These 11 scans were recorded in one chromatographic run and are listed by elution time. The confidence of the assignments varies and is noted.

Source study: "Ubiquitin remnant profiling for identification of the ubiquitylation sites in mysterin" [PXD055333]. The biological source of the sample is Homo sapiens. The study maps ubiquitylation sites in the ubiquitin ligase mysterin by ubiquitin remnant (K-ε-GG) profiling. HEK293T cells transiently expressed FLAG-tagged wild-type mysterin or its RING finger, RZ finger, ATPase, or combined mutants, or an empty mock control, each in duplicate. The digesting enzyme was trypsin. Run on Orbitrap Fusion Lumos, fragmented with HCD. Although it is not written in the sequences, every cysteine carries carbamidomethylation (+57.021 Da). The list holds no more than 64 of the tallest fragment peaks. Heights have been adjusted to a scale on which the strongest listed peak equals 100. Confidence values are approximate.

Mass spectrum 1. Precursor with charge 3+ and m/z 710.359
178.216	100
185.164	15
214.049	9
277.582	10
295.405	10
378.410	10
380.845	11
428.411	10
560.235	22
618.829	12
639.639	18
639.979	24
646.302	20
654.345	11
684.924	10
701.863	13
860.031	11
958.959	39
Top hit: VLPGMHHPIQMK(gg)PADSEK
ID confidence: 60%
Precursor neutral mass: 2128.055 Da
Labelled peaks:
646.30  y6
958.96  y16^2+
639.64  y16^3+
185.16  a2
639.98  y16^3+ 13C

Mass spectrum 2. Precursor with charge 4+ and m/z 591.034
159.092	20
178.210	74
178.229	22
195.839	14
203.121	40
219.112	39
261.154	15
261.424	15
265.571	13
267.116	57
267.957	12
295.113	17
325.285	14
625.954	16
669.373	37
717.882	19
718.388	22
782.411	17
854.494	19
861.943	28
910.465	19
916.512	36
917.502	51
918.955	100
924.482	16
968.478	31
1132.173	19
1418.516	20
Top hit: YMMVDSAEDQKIHRPMAPK(gg)
ID confidence: 65%
Competing matches: YMMVDSAEDQK(gg)IHRPMAPK - 25%
Same sequence; the site is what is uncertain.
Protein's organism: Homo sapiens
Precursor neutral mass: 2360.107 Da
Labelled peaks, assuming the first:
261.15  y1 +K(gg)
717.88  y11^2+
782.41  y12^2+ +E
918.96  y15^2+ +DSA
968.48  y16^2+ +V
295.11  b2 +YM
267.12  a2
718.39  y11^2+ 13C

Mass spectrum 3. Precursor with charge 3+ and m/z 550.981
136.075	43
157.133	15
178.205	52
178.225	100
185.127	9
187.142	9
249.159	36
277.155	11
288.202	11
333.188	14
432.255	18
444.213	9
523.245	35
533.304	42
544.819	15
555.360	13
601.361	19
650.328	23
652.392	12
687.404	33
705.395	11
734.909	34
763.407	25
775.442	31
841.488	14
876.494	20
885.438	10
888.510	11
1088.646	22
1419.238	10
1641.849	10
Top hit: LQHAAELIK(gg)TVASR
ID confidence: 99%
Protein's organism: Homo sapiens
Precursor neutral mass: 1649.921 Da
Labelled peaks:
333.19  y3 +ASR
432.26  y4 +V
533.30  y5 +T
775.44  y6 +K(gg)
705.40  y12^2+
650.33  b6
763.41  b7 +L
876.49  b8 +I

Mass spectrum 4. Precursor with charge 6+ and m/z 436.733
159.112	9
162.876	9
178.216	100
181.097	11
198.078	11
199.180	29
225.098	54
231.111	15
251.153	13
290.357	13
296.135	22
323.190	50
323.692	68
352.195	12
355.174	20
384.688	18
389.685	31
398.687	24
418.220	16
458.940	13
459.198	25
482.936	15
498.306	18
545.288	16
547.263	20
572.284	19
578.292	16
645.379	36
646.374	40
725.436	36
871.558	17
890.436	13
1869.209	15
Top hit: SHAYIHSVQFSHHVFLNLHTLK
ID confidence: 90%
Protein's organism: Homo sapiens
Precursor neutral mass: 2614.354 Da
Labelled peaks:
498.31  y4
725.44  y6 +NL
225.10  b2 +SH
296.14  b3 +A
459.20  b4 +Y
572.28  b5 +I
355.17  b6^2+ +H
398.69  b7^2+ +S
389.69  b7-H2O^2+
352.20  internal-LHT

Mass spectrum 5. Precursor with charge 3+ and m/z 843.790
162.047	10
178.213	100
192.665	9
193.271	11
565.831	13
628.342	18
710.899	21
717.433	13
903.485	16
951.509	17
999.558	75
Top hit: SK(gg)AGGLPGAAQGPPNLPGQTTIQVR
ID confidence: 60%
Precursor neutral mass: 2528.348 Da
Labelled peaks:
717.43  y6
999.56  y9 +PGQ
710.90  y13^2+
951.51  y19^2+
628.34  b6

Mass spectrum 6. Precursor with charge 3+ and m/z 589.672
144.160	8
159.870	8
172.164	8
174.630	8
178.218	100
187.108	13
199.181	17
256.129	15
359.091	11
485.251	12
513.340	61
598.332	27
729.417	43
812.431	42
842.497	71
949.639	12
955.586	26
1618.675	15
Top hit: DVK(gg)AGNILLSEPGLVK
ID confidence: 90%
Protein's organism: Homo sapiens
Precursor neutral mass: 1765.994 Da
Labelled peaks:
513.34  y5
729.42  y7 +SE
842.50  y8 +L
955.59  y9 +L
812.43  b7
256.13  b4-NH3^2+
187.11  a2
485.25  internal-K(gg)AGN

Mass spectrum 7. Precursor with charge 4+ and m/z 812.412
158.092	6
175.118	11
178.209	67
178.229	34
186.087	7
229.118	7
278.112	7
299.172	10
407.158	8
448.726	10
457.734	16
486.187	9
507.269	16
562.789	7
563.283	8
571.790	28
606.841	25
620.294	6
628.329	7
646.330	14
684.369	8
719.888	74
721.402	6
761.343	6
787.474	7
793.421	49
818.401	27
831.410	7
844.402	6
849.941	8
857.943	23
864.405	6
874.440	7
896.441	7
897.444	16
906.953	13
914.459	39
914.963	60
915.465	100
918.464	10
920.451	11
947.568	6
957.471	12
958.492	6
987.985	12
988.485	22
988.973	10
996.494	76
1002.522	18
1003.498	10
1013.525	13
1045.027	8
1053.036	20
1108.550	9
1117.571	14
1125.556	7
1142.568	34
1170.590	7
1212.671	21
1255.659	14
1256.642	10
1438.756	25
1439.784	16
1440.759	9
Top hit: NALKQETEVELYNEFPEPIKLDK(gg)NDR
ID confidence: 99%
Protein's organism: Homo sapiens
Precursor neutral mass: 3245.619 Da
Labelled peaks:
175.12  y1 +R
646.33  y4 +K(gg)ND
874.44  y6 +LD
1212.67  y9 +PIK
606.84  y9^2+
1438.76  y11 +PE
719.89  y11^2+
793.42  y12^2+ +F
857.94  y13^2+ +E
914.96  y14^2+ +N
996.49  y15^2+ +Y
1053.04  y16^2+ +L
1117.57  y17^2+ +E
186.09  b2 +NA
299.17  b3 +L
684.37  b6 +KQE
914.46  b8 +TE
457.73  b8^2+
1013.53  b9 +V
507.27  b9^2+
1142.57  b10 +E
571.79  b10^2+
1255.66  b11 +L
628.33  b11^2+
831.41  b14^2+ +YNE
987.99  y15-NH3^2+
1108.55  y17-H2O^2+
896.44  b8-H2O
448.73  b8-H2O^2+
1125.56  b10-NH3
562.79  b10-H2O^2+
158.09  a2
229.12  internal-EV
278.11  internal-YN
407.16  internal-YNE
915.47  y14^2+ 13C
988.49  y15-NH3^2+ 13C

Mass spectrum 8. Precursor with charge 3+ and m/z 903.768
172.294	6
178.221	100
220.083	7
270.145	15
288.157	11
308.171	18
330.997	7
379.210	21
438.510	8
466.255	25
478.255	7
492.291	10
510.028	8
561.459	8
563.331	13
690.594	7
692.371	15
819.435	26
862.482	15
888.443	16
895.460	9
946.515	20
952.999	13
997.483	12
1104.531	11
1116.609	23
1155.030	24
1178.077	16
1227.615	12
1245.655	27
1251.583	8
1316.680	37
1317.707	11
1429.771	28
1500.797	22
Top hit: SSLLGSGDWHQYYDIVYMKPHGR
ID confidence: 60%
Precursor neutral mass: 2708.282 Da
Labelled peaks:
466.26  y4
888.44  y7 +YMK
1155.03  y19^2+
288.16  b3 +SSL
270.15  b3-H2O

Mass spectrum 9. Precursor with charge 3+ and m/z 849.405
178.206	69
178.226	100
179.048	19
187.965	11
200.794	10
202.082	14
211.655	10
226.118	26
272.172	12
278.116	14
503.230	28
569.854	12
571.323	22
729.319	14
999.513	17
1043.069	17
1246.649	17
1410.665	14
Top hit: QDAFLLSK(gg)GLQVGGCEPEPQVC
ID confidence: 60%
Precursor neutral mass: 2545.193 Da
Labelled peaks:
179.05  y1 +C
278.12  y2 +V
503.23  y4 +PQ
729.32  y6 +PE
999.51  b8-H2O

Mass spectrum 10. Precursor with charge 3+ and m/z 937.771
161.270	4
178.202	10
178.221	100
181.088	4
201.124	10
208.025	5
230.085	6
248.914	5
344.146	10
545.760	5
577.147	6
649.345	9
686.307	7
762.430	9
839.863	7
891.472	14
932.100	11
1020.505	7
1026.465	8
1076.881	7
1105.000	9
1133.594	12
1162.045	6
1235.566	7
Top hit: DIDFLKEEEHDCFLEEIMTK(gg)R
ID confidence: 90%
Protein's organism: Homo sapiens
Precursor neutral mass: 2810.291 Da
Labelled peaks:
649.35  y4
762.43  y5 +I
891.47  y6 +E
1133.59  y8 +LE
344.15  b3 +DID
686.31  b11^2+
839.86  b13^2+ +CF
201.12  a2
932.10  precursor-NH3^3+

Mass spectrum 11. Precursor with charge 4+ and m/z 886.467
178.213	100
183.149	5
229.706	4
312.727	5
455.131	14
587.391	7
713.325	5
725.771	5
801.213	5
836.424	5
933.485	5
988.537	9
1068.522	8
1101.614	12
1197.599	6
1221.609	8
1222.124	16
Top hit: KIVFVPGCSIPLTIVK(gg)SDGGYTYDTSDLAAIK
ID confidence: 60%
Precursor neutral mass: 3541.839 Da
Labelled peaks:
933.49  y9
1197.60  y11 +TY
1221.61  y22^2+
587.39  b5
988.54  b9
1101.61  b10 +I